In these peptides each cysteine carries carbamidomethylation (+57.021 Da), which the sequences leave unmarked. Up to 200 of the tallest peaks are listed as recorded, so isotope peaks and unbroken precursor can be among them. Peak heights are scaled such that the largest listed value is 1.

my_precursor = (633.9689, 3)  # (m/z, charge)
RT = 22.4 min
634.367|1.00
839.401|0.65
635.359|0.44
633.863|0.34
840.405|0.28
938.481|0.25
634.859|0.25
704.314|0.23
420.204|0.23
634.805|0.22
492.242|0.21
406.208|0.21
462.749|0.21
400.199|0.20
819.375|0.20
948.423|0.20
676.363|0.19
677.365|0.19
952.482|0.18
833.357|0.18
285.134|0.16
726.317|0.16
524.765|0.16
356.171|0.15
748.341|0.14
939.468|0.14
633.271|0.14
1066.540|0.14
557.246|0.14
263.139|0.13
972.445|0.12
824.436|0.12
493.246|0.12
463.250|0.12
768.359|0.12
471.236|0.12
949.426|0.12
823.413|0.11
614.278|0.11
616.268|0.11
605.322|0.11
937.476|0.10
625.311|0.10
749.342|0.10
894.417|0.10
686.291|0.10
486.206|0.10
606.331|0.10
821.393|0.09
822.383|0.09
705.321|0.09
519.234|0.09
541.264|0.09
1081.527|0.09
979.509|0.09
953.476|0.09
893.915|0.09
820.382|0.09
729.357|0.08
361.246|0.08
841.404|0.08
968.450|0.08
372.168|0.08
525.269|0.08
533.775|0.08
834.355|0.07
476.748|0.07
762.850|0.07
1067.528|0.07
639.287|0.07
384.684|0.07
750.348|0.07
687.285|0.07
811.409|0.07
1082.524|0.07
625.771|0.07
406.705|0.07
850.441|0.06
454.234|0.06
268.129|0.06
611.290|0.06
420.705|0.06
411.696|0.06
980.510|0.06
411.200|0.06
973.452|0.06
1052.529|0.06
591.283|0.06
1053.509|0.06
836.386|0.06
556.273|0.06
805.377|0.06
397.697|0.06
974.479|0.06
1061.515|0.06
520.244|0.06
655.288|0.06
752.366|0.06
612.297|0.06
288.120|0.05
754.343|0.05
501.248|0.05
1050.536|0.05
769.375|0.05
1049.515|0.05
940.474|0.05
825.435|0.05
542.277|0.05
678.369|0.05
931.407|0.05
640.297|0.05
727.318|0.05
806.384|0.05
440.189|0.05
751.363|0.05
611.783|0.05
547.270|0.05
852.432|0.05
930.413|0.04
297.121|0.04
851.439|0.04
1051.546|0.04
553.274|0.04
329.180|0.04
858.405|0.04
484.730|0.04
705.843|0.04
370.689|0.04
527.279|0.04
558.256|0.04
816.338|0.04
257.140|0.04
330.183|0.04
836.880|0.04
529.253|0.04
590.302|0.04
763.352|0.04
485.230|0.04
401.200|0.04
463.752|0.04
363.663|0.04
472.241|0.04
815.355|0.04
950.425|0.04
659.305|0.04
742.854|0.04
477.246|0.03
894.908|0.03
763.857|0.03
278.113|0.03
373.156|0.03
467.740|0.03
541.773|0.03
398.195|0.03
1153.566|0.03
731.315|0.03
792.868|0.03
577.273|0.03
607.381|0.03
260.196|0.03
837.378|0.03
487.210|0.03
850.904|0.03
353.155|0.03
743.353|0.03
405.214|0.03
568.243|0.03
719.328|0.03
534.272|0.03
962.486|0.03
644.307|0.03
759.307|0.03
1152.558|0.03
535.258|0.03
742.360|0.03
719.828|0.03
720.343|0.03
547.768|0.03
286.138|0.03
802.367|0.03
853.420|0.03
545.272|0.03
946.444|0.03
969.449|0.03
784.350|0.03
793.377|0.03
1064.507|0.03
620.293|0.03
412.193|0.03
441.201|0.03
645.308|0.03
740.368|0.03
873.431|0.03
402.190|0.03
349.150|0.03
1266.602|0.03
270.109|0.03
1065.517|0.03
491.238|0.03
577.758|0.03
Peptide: LSSQHSQALEANYAHFP, firm, 99%
Modifications: none | Explained intensity: 31% | Cleavages seen: 12 of 16 | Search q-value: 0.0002 | Protein's organism: Myxococcus xanthus | Precursor neutral mass: 1898.885 Da | Peptide ends: one end was not made by the enzyme | Order not shown by the fragments: S2-Q4, S6-Q7, F16-P17
Fragment ions: 839.401 b8+, 840.405 b8+ 13C, 420.204 b8++, 400.199 y3+, 819.375 y7+, 948.423 y8+, 952.482 b9+, 356.171 internal-AHF, 748.341 y6+, 263.139 y2+, 768.359 b7+, 471.236 y4+, 949.426 y8+ 13C, 749.342 y6+ 13C, 894.417 y16++ 13C, 486.206 internal-NYAH, 821.393 b8-H2O+, 822.383 b8-NH3+, 519.234 internal-YAHF, 541.264 b10++, 1081.527 b10+, 893.915 y16++, 820.382 y7+ 13C, 841.404 b8+ 13C2, 372.168 internal-YAH, 476.748 b9++, 384.684 b7++, 750.348 y6+ 13C2, 811.409 a8+, 1082.524 b10+ 13C, 420.705 b8++ 13C, 411.696 b8-NH3++, 411.200 b8-H2O++, 1061.515 y9+, 931.407 y8-NH3+, 440.189 internal-SSQH, 930.413 y8-H2O+, 553.274 b5+, 558.256 y10-NH3++, 401.200 y3+ 13C, 472.241 y4+ 13C, 950.425 y8+ 13C2, 742.854 y13++, 477.246 b9++ 13C, 467.740 b9-H2O++, 1153.566 b11+ 13C, 731.315 y6-NH3+, 487.210 internal-NYAH 13C, 353.155 internal-SQH, 743.353 y13++ 13C, 1152.558 b11+, 535.258 b5-H2O+, 1064.507 b10-NH3+, 740.368 a7+, 349.150 internal-ANY, 1266.602 b12+, 1065.517 b10-NH3+ 13C

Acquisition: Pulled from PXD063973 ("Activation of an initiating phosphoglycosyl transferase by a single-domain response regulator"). The sample was prepared from Myxococcus xanthus DK 1622. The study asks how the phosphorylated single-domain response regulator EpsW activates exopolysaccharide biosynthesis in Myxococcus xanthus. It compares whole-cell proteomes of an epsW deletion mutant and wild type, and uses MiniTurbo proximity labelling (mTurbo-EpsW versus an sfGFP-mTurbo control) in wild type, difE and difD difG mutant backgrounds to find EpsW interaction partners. Experimental condition: strain: DK1622 background; material: cells. Protease for the digest: trypsin. Instrument = Orbitrap Exploris 480; fragmentation = HCD.